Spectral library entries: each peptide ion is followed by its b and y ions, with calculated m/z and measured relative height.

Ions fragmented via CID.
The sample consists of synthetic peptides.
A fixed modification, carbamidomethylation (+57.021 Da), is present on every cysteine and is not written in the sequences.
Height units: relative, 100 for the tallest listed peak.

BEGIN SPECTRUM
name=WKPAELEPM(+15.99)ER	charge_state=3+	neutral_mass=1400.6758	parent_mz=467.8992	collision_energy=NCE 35
           n          m/z       Height          ion
           1      175.119            1           y1
           2      242.139            4       b4(2+)
           3      274.628           58       y4(2+)
           4      304.162            2           y2
           5      306.661            1       b5(2+)
           6      315.182            5           b2
           7      339.150            3       y5(2+)
           8      363.203           13       b6(2+)
           9      395.692            8       y6(2+)
          10      427.724           71       b7(2+)
          11      451.197            3           y3
          12      544.258           10       y9(2+)
          13      548.250          100           y4
          14      549.768           26       b9(2+)
          15      608.306            2      y10(2+)
          16      612.314            8           b5
          17      614.289            2      b10(2+)
          18      677.292            9           y5
          19      725.398            6           b6
          20      790.376            1           y6
          21      854.441           18           b7
END SPECTRUM

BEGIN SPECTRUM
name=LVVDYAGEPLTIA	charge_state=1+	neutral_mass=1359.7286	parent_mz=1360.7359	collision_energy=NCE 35
           n          m/z       Height          ion
           1      514.324           26           y5
           2      590.318            5           b5
           3      643.366            6           y6
           4      661.356            5           b6
           5      700.388            9           y7
           6      718.377            5           b7
           7      771.425            6           y8
           8      847.420           85           b8
           9      934.488            8           y9
          10      944.472            6           b9
          11     1049.515            4          y10
          12     1057.556           44          b10
          13     1148.583            4          y11
          14     1158.604           54          b11
          15     1271.688          100          b12
END SPECTRUM

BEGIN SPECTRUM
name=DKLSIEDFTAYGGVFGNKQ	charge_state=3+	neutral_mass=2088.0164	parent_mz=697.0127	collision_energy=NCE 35
           n          m/z       Height          ion
           1      244.129            1           b2
           2      275.171            3           y2
           3      297.156            1       y5(2+)
           4      389.214            2           y3
           5      403.711            2       y8(2+)
           6      446.236           16           y4
           7      485.243            4       y9(2+)
           8      520.762            1      y10(2+)
           9      525.261            2       b9(2+)
          10      557.329            2           b5
          11      560.780            3      b10(2+)
          12      571.285            2      y11(2+)
          13      593.304           31           y5
          14      642.311           14      b11(2+)
          15      670.822            7      b12(2+)
          16      686.372           10           b6
          17      749.394           35           y7
          18      766.854            2      y14(2+)
          19      801.399            2           b7
          20      806.416           12           y8
          21      822.401           22      b15(2+)
          22      823.396           10      y15(2+)
          23      850.912            6      b16(2+)
          24      907.933           13      b17(2+)
          25      923.455            3      y17(2+)
          26      948.467            2           b8
          27      969.479            4           y9
          28      971.981          100      b18(2+)
          29     1040.516            2          y10
          30     1049.515            2           b9
          31     1120.552            6          b10
          32     1283.615            3          b11
          33     1340.637            1          b12
          34     1397.658            1          b13
END SPECTRUM

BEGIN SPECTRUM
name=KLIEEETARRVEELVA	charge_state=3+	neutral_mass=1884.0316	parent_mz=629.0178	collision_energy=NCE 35
           n          m/z       Height          ion
           1      572.328            5      y10(2+)
           2      613.356            2           b5
           3      636.849            4      y11(2+)
           4      663.380            1      b11(2+)
           5      701.370            9      y12(2+)
           6      727.902            5      b12(2+)
           7      742.398            2           b6
           8      765.892           17      y13(2+)
           9      792.423            5      b13(2+)
          10      822.434           83      y14(2+)
          11      843.446            1           b7
          12      848.965           20      b14(2+)
          13      878.976          100      y15(2+)
          14      898.499           20      b15(2+)
END SPECTRUM

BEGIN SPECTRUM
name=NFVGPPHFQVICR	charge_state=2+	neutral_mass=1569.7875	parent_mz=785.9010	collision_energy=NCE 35
           n          m/z       Height          ion
           1      262.119            3           b2
           2      335.150            3           y2
           3      361.187           10           b3
           4      448.234           15           y3
           5      480.248            7       y7(2+)
           6      515.261            2           b5
           7      528.774            8       y8(2+)
           8      547.302            5           y4
           9      562.288            5      b10(2+)
          10      577.300           38       y9(2+)
          11      605.811          100      y10(2+)
          12      612.314            3           b6
          13      655.345           28      y11(2+)
          14      675.361           11           y5
          15      698.845            3      b12(2+)
          16      728.880            8      y12(2+)
          17      749.373           11           b7
          18      822.429           10           y6
          19      896.441            3           b8
          20      959.488            7           y7
          21     1056.541           11           y8
          22     1123.568            3          b10
          23     1153.594           20           y9
          24     1210.615           33          y10
          25     1236.652            5          b11
          26     1309.683            3          y11
          27     1396.683            8          b12
END SPECTRUM

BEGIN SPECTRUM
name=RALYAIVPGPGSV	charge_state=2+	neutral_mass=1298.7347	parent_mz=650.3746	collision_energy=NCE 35
           n          m/z       Height          ion
           1      359.193            2           y4
           2      416.214            2           y5
           3      504.293            2           b4
           4      513.267           99           y6
           5      575.330            2           b5
           6      591.835           16      b12(2+)
           7      612.335           19           y7
           8      688.414           20           b6
           9      787.482          100           b7
          10      796.456            1           y9
          11      884.535            2           b8
          12      941.557            4           b9
END SPECTRUM